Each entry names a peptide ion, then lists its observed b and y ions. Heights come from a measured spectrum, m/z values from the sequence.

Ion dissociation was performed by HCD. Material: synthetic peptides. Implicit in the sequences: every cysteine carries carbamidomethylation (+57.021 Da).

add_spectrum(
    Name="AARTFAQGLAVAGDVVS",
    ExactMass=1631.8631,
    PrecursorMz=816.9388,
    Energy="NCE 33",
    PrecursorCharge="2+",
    MZ=[106.050,205.118,299.183,400.230,402.212,458.754,494.272,543.806,547.299,579.325,607.836,618.336,665.349,746.394,803.416,916.500,987.537,1015.542,1086.605,1157.643,1214.664,1329.691,1428.759],
    ab=[0.01,0.26,0.07,0.03,0.22,0.56,0.93,0.27,0.08,0.06,0.02,0.18,0.04,0.30,0.36,0.51,1.00,0.02,0.40,0.17,0.05,0.71,0.10],
    assignment=["y1","y2","b3","b4","b8++","b9++","b10++","b11++","b5","b12++","b13++","b6","b14++","b7","b8","b9","b10","y11","b11","b12","b13","b14","b15"]
)

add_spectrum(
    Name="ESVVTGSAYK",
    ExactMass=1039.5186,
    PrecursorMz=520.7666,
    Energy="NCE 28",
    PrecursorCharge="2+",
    MZ=[147.113,217.082,310.176,316.150,363.195,381.213,415.219,468.245,516.266,525.267,626.314,725.383,824.451],
    ab=[0.16,0.10,0.04,0.07,0.06,0.05,0.04,0.06,0.10,0.43,1.00,0.51,0.15],
    assignment=["y1","b2","y2","b3","y7++","y3","b4","y4","b5","y5","y6","y7","y8"]
)

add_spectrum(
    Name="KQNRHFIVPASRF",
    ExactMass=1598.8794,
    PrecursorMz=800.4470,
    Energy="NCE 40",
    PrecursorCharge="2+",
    MZ=[166.086,257.161,322.187,371.204,406.220,409.219,462.762,480.257,512.296,527.305,537.298,560.822,577.309,596.341,615.349,639.857,664.364,672.370,676.378,717.907,736.399,789.462,811.432,924.516,936.530,1023.585,1073.589,1191.675,1278.707],
    ab=[0.08,0.08,0.15,0.14,0.48,0.12,0.45,0.09,0.35,0.63,0.09,0.07,1.00,0.04,0.09,0.02,0.18,0.07,0.49,0.39,0.06,0.88,0.24,0.35,0.61,0.51,0.58,0.05,0.05],
    assignment=["y1","b2","y2","b3","b6++","y3","b7++","y4","b8++","b4","y9++","b9++","y5","b10++","y10++","b11++","b5","y11++","y6","b12++","y12++","y7","b6","b7","y8","b8","y9","b10","b11"]
)

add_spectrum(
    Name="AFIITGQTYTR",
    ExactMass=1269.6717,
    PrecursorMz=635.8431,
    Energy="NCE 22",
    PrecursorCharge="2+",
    MZ=[175.119,219.113,276.167,332.197,413.706,439.230,445.281,470.248,526.790,540.278,546.329,600.325,603.350,668.336,725.358,731.409,826.405,832.456,939.489,995.520,1052.573,1096.567],
    ab=[0.03,0.51,0.05,0.76,0.02,0.05,0.21,0.10,0.26,0.09,0.16,0.02,0.02,0.08,0.61,0.02,1.00,0.02,0.66,0.01,0.17,0.01],
    assignment=["y1","b2","y2","b3","y7++","y3","b4","y8++","y9++","y4","b5","y10++","b6","y5","y6","b7","y7","b8","y8","b9","y9","b10"]
)

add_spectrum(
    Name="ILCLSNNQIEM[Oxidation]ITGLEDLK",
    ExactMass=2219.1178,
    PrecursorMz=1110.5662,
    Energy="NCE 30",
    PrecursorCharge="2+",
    MZ=[147.113,227.175,260.197,375.224,387.206,504.266,674.372,775.420,888.504,1164.582],
    ab=[0.16,0.35,0.32,0.37,0.97,0.52,0.58,1.00,0.29,0.50],
    assignment=["y1","b2","y2","y3","b3","y4","y6","y7","y8","y10"]
)

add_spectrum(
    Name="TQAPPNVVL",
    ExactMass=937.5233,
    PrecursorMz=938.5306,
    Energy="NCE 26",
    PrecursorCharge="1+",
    MZ=[230.114,301.151,398.203,495.256,541.334,609.299,638.387,708.367,709.424,807.436],
    ab=[0.01,0.01,0.02,0.01,0.02,0.02,1.00,0.24,0.19,0.16],
    assignment=["b2","b3","b4","b5","y5","b6","y6","b7","y7","b8"]
)

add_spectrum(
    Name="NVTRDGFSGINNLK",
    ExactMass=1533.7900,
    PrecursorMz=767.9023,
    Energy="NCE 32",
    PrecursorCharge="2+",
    MZ=[147.113,214.119,260.197,374.240,471.267,488.283,524.265,581.286,586.294,601.367,638.307,658.388,694.849,710.881,745.420,790.384,877.416,934.438,949.510,1047.522,1064.537,1161.565,1275.608,1321.686,1388.692],
    ab=[0.90,0.33,0.55,0.48,0.40,0.43,0.17,0.24,0.52,0.10,0.40,0.12,0.24,0.11,0.21,0.40,0.32,1.00,0.27,0.94,0.23,0.73,0.93,0.17,0.30],
    assignment=["y1","b2","y2","y3","b4","y4","b10++","b11++","b5","y5","b12++","y6","b13++","y13++","y7","b7","b8","b9","y9","b10","y10","b11","b12","y12","b13"]
)